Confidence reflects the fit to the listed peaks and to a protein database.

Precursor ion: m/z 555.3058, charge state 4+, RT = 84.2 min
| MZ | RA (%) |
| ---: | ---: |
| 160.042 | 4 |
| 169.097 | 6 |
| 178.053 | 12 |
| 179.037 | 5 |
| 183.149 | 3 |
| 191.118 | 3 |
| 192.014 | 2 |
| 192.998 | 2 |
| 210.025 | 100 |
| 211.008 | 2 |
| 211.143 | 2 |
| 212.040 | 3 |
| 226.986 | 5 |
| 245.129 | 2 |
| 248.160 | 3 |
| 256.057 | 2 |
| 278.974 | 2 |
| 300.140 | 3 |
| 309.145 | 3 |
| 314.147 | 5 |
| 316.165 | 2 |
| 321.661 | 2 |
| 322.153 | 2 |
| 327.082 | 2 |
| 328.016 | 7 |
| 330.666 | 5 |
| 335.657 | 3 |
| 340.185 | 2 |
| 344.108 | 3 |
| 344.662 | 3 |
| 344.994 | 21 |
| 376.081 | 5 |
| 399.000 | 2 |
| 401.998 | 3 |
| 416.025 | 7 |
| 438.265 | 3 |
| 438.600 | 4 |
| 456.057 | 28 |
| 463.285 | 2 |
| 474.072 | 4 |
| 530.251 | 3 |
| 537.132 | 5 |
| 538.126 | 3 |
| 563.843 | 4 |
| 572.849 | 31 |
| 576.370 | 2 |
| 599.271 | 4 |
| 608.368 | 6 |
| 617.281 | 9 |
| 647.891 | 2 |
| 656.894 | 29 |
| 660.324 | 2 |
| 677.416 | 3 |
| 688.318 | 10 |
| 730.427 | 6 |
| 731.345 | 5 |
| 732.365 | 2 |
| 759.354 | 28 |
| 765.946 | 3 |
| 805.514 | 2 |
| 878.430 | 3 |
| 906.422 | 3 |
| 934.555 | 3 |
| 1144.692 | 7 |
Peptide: C[+57.0215]RVNSAAFPAPIEKTISKTK [0.99]
Modified residues: carbamidomethylation on C1 | Theoretical neutral mass: 2217.1940 Da | Share of listed intensity explained: 42% | Bond coverage: 13 of 19 | Observed mass: 2217.194 Da | Residues whose order the peaks leave open: C1-N4, P11-I12, S17-K18, T19-K20
Explained peaks: y2+ (248.16); b5-H2O++ (300.14); b5++ (309.15); int(AFP) (316.17); b6-H2O++ (335.66); int(PIE) (340.19); b6++ (344.66); y12+++ (438.27); y12+++ isotope (438.60); y4+ (463.29); b4+ (530.25); y10-H2O++ (563.84); y10++ (572.85); y5+ (576.37); b5-H2O+ (599.27); y11++ (608.37); b5+ (617.28); y12-H2O++ (647.89); y12++ (656.89); a6+ (660.32); y6+ (677.42); b6+ (688.32); y13++ (730.43); b7+ (759.35); y14++ (765.95); y7+ (805.51); a8+ (878.43); b8+ (906.42); y8+ (934.56); y10+ (1144.69)

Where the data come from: Organisms in this study: Homo sapiens and Mus musculus. Digested with trypsin. Run on Q Exactive.